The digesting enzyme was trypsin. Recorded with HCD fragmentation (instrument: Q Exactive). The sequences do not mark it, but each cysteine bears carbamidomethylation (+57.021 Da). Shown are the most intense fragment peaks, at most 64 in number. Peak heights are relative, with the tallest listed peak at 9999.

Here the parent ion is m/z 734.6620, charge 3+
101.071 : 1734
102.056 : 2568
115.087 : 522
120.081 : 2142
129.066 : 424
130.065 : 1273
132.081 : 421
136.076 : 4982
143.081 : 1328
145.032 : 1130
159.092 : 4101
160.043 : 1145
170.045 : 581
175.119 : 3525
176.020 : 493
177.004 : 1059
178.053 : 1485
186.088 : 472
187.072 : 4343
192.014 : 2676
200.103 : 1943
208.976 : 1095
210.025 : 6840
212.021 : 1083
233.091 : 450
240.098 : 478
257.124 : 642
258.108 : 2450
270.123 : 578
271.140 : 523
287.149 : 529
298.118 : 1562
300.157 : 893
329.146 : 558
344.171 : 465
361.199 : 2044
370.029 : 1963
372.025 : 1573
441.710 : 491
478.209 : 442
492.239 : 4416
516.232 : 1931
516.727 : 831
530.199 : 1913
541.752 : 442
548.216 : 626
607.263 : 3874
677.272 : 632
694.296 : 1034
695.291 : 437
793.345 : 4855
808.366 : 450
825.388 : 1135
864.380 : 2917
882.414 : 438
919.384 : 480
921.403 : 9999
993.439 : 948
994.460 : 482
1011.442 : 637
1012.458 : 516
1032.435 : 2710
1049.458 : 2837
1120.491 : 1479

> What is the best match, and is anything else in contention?
1) QWYSFLGEAAQGAWDMWR: 0.90

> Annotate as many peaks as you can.
175.119: y1
361.199: y2
492.239: y3
607.263: y4
793.345: y5
864.380: y6
921.403: y7
1049.458: y8
1120.491: y9
478.209: b3
825.388: b6
882.414: b7
344.171: y2-NH3
1032.435: y8-NH3
516.232: y8-H2O++
516.727: y8-NH3++
298.118: b2-NH3
548.216: b4-NH3
694.296: b5-H2O
695.291: b5-NH3
808.366: b6-NH3
993.439: b8-H2O
101.071: a1
287.149: a2
115.087: internal-AA-CO
129.066: internal-GA
143.081: internal-AA
186.088: internal-QG
187.072: internal-GE
200.103: internal-AQ
240.098: internal-GEA-H2O
257.124: internal-AQG
258.108: internal-GEA
271.140: internal-AAQ
300.157: internal-LGE
329.146: internal-GEAA
102.056: Imm-E
120.081: Imm-F
136.076: Imm-Y
159.092: Imm-W

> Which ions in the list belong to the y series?
y1, y2, y3, y4, y5, y6, y7, y8 and y9.

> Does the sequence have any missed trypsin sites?
No site was missed.

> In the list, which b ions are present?
b3, b6 and b7.

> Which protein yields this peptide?
Serum amyloid A protein (SAA1, P19707), residues 19 to 36.